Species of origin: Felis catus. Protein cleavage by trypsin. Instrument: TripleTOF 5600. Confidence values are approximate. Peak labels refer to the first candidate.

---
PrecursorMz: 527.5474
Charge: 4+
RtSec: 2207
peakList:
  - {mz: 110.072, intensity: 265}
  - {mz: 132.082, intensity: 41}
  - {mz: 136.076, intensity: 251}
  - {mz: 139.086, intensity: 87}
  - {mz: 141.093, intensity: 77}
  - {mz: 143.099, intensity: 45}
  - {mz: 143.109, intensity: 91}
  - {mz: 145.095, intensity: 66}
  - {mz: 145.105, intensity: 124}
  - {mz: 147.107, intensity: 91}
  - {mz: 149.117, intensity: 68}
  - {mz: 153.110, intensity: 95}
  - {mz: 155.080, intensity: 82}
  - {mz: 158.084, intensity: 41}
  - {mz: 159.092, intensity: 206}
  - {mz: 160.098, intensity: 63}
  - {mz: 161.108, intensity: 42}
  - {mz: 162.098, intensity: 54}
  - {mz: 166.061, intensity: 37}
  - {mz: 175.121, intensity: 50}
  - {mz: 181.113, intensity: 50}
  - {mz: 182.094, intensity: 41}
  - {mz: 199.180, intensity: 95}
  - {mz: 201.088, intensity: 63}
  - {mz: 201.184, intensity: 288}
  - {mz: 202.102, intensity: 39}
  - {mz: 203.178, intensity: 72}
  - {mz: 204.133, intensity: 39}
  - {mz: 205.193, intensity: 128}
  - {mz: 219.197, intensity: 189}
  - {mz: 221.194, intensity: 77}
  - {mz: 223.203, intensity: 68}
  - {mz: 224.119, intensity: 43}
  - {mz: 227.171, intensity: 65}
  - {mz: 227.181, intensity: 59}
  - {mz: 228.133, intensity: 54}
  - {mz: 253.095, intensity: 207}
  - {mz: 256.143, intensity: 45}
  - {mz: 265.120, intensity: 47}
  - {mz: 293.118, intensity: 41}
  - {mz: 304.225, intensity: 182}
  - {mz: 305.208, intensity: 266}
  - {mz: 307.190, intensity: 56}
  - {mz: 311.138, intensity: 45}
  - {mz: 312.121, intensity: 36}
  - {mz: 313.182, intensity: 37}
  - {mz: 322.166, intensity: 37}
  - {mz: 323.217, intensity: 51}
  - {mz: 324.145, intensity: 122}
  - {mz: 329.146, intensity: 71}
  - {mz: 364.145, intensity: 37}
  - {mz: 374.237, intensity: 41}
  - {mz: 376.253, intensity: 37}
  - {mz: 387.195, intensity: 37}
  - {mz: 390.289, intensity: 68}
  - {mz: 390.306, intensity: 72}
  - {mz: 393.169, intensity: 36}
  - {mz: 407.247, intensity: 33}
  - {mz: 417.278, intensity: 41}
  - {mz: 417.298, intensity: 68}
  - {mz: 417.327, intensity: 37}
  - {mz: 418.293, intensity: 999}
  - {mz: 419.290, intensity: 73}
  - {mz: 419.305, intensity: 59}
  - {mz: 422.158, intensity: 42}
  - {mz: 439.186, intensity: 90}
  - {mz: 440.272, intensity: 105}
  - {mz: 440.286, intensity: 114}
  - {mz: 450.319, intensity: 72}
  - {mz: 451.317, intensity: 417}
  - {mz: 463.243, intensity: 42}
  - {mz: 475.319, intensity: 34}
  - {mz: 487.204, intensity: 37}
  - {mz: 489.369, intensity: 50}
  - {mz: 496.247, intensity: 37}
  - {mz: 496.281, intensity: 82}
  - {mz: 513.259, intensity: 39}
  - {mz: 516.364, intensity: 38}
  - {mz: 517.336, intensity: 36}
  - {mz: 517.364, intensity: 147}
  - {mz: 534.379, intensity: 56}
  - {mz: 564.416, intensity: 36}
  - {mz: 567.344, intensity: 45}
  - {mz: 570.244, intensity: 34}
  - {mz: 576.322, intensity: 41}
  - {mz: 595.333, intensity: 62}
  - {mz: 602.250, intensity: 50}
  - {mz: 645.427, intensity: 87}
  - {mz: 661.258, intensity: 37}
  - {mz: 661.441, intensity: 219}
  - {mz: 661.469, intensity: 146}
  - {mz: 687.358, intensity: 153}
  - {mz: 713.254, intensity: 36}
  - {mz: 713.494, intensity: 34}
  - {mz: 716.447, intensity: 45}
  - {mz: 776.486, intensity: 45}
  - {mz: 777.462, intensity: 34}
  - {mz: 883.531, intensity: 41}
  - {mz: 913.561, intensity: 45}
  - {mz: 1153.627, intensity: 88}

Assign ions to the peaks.
451.317 (y1 +K(itraq8)), 776.486 (y4 +DPI), 418.293 (b1 +(itraq8)-L), 517.364 (b2 +V), 645.427 (b3 +Q), 716.447 (b4 +A), 687.358 (y8-H2O²⁺), 390.306 (a1), 489.369 (a2), 329.146 (internal-QAE), 487.204 (internal-YWH), 110.072 (imm. H), 136.076 (imm. Y), 159.092 (imm. W)

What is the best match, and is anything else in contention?
(itraq8)-LVQAEYWHDPIK(itraq8), probability 98%

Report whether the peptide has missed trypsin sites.
No.

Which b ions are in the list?
b1, b2, b3 and b4.

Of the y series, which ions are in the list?
y1 and y4.

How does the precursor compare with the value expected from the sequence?
Computed m/z 527.5504, giving -5.6 ppm error.